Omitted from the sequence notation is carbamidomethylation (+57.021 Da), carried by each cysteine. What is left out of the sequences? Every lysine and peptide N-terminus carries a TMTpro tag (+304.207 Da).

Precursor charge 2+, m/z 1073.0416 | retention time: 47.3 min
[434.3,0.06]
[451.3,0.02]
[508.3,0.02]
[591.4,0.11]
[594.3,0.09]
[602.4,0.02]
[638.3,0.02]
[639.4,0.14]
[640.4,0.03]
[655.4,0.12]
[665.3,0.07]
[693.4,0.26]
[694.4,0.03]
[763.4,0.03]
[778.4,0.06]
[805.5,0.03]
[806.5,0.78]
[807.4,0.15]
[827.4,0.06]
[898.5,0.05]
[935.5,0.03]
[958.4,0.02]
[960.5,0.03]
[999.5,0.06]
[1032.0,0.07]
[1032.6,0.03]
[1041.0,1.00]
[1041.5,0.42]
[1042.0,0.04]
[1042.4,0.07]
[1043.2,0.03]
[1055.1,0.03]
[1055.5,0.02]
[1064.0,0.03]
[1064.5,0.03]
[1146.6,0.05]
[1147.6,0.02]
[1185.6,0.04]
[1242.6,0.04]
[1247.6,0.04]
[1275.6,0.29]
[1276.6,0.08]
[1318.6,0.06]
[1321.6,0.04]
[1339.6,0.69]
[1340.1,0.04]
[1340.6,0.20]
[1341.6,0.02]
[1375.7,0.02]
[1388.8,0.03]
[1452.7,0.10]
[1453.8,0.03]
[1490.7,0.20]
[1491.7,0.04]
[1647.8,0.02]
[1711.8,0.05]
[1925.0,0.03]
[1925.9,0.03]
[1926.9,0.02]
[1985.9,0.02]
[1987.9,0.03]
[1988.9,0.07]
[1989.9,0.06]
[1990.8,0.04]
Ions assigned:
451.3	y1
508.3	y2
594.3	b2
638.3	y3-NH3
655.4	y3
665.3	a3
693.4	b3
694.4	b3 isotope
778.4	a4
806.5	b4
807.4	b4 isotope
827.4	y5
898.5	y6
960.5	b6
1064.0	p-H2O(2+)
1146.6	b8
1147.6	b8 isotope
1185.6	y9
1242.6	y10
1247.6	b9
1318.6	b10
1321.6	y11-H2O
1339.6	y11
1375.7	b11
1452.7	y12
1453.8	y12 isotope
1490.7	b12
1491.7	b12 isotope
1711.8	y14
ID: ECVLPGGETAGDM(+15.99)GK [confident, 99%]
Modified residues: oxidation on M13
Calculated monoisotopic mass: 2144.0739 Da
Precursor error: -2.4 ppm
Intensity explained: 50%
Backbone bonds with an ion: 13 of 14
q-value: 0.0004
Taxon: Homo sapiens
Observed mass: 2144.069 Da
Order not fixed by the main ion series: G7-E8

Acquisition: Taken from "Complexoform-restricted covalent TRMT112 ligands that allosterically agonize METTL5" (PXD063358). Organism of origin: Homo sapiens. Experimental condition: strain: Ramos; material: cells; extract: streptavidin enrichment of probe-labelled proteins (protein-directed ABPP); method: TMT multiplex, MS3, Orbitrap; multiplexed conditions: DMSO or competitors FWG-1A, FWG-1B, FWG-2A, FWG-2B (50 µM, 3 h) followed by alkyne probes FWG-3A, FWG-3B, FWG-4A, FWG-4B (10 µM, 1 h); fraction: 05. Protein digestion was performed with trypsin. Peptide fragmentation: CID. Fragment tolerance: 0.5 m/z.